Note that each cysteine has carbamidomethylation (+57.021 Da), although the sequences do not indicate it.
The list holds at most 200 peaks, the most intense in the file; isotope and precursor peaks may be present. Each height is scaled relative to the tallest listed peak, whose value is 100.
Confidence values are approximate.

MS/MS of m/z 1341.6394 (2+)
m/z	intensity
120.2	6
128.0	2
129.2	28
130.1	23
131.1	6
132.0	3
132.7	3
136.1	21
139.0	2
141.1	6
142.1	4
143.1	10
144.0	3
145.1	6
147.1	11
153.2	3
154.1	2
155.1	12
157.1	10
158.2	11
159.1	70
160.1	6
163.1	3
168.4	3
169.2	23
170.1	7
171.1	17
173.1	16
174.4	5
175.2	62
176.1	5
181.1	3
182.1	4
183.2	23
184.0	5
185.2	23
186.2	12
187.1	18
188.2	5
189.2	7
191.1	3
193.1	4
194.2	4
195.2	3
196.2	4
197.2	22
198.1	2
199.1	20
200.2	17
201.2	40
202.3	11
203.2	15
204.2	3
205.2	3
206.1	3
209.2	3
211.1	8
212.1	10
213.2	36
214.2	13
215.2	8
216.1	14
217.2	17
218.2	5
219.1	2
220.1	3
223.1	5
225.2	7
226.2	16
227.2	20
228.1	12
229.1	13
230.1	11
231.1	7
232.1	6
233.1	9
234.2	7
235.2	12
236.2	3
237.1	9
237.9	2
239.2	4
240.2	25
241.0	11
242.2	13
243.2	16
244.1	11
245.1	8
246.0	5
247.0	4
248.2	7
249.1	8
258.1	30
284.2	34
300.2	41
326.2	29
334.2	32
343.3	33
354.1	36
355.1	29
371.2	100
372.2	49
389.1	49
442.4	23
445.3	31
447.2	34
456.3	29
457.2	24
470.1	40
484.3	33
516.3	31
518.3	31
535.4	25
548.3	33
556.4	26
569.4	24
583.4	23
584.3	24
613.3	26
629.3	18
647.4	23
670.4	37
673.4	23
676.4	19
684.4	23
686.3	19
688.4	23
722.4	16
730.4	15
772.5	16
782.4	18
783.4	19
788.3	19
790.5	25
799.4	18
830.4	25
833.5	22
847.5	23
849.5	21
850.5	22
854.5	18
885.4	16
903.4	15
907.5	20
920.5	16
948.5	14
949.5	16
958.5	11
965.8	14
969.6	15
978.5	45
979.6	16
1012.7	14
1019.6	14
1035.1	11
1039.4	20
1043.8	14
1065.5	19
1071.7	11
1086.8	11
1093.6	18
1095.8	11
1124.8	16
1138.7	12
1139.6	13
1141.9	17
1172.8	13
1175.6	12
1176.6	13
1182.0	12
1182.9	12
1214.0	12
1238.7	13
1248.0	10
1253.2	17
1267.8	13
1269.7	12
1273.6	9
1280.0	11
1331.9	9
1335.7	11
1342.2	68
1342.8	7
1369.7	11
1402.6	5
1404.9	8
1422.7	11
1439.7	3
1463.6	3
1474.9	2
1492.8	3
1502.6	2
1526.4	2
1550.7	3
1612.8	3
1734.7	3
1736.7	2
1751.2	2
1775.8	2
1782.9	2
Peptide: WDSLGEFLALGASLEDMGNKTGNEK [strong, 90%]
Modified residues: none
Molecular formula: C116H180N30O41S
Calculated mass: 2681.2643 Da
Mass error: -0.0 ppm
Bond coverage: 15 of 24
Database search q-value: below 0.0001
Protein's organism: Mycolicibacterium smegmatis
Assignments:
y1 +K 147.1
y4 +GNE 447.2
y5 +T 548.3
y6 +K 676.4
y7 +N 790.5
y8 +G 847.5
y9 +M 978.5
y10 +D 1093.6
y12 +LE 1335.7
y13 +S 1422.7
y15 +GA 1550.7
b3 +WDS 389.1
b6 +LGE 688.4
b8 +FL 948.5
b9 +A 1019.6
y1-H2O 129.2
y8-NH3 830.4
b2-H2O 284.2
b3-H2O 371.2
b4-H2O 484.3
b6-H2O 670.4
a8 920.5
immonium F 120.2
y9+i 979.6

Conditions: The biological source of the sample is Mycolicibacterium smegmatis. Sample details: material: whole cells; medium: Middlebrook 7H9; time: mid-exponential phase (OD600 0.8); genotype: wild type. The enzyme used for digestion was trypsin. The data come from Orbitrap Fusion. Low-resolution MS/MS; allow 0.5 m/z on fragment masses.